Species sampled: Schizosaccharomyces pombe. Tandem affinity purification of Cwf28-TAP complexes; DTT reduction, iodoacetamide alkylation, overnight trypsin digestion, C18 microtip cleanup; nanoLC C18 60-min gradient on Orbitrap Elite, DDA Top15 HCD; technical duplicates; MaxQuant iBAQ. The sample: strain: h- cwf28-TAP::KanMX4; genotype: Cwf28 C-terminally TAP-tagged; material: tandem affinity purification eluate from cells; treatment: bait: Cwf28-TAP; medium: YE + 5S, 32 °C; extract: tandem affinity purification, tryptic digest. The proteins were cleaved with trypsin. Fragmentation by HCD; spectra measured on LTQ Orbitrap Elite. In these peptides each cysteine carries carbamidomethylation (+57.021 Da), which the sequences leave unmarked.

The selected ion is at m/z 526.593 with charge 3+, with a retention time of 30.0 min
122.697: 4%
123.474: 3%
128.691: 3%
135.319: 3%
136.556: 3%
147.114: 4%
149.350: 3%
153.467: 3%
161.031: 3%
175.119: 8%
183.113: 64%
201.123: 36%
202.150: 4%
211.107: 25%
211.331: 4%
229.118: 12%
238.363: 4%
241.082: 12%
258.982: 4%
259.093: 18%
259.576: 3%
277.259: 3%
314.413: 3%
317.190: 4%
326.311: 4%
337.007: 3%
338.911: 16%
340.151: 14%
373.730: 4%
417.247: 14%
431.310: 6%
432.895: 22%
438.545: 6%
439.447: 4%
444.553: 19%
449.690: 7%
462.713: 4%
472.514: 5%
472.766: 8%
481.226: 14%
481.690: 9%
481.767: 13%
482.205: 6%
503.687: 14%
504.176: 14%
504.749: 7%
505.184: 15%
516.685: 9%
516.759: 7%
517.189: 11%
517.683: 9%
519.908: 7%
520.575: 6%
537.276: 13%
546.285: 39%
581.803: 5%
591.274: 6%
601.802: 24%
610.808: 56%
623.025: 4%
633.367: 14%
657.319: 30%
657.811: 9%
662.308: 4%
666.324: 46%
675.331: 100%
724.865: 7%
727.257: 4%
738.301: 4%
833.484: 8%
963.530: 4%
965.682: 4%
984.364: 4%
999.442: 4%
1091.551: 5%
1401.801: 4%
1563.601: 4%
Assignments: 175.12 = y1 +R, 431.31 = y3 +KK, 633.37 = y5 +SD, 317.19 = y5^2, 373.73 = y6^2 +I, 833.48 = y7 +S, 417.25 = y7^2, 481.77 = y8^2 +E, 546.29 = y9^2 +E, 610.81 = y10^2 +E, 675.33 = y11^2 +E, 724.87 = y12^2 +V, 229.12 = b2 +EV, 472.77 = y8-H2O^2, 601.80 = y10-H2O^2, 666.32 = y11-H2O^2, 211.11 = b2-H2O, 340.15 = b3-H2O, 201.12 = a2, 241.08 = internal-EE-H2O, 259.09 = internal-EE
Leading candidate: EVEEEESISDKKR (0.99)
Bond coverage: 10 of 12 | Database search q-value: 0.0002 | Species: Schizosaccharomyces pombe | Precursor neutral mass: 1576.757 Da | Residues whose order the peaks leave open: S9-D10